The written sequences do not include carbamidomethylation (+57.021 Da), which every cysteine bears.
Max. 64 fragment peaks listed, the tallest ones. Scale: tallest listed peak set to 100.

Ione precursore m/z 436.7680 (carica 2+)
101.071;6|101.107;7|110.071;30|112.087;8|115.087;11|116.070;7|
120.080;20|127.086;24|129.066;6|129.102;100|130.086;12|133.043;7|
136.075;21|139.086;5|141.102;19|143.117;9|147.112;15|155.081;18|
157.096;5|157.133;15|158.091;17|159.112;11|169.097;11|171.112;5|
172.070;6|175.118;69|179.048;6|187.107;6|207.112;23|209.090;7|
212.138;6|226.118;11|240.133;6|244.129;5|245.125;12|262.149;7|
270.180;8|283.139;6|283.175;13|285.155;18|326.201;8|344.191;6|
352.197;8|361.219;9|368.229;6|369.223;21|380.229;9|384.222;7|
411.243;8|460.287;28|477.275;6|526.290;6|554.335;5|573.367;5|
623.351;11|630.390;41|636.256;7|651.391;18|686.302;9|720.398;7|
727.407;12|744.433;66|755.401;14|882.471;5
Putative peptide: KNGIVVSR (confident)
Mods: none; Precursor mass error: -2.9 ppm; Intensity explained: 37%; Bonds covered: 7 of 7; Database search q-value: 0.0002; Protein match: Mucin-5AC (MUC5AC, P98088); Position in protein: 5016-5023; Organism: Homo sapiens; Measured neutral mass: 871.521 Da
Peak labels: a1+ (101.107), imm(R-NH3) (112.087), y1-NH3+ (158.091), y1+ (175.118), b2-NH3+ (226.118), y2-NH3+ (245.125), y2+ (262.149), internal GIV (270.180), b3-NH3+ (283.139), internal NGI (285.155), y3-NH3+ (344.191), y3+ (361.219), internal NGIV (384.222), y4+ (460.287), y5+ (573.367), y6+ (630.390), y7-NH3+ (727.407), y7+ (744.433)

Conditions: The study covers Mycobacterium tuberculosis and Homo sapiens. Recorded for this sample: extract: FASP tryptic digest. Digest: trypsin. Measured on Q Exactive (HCD).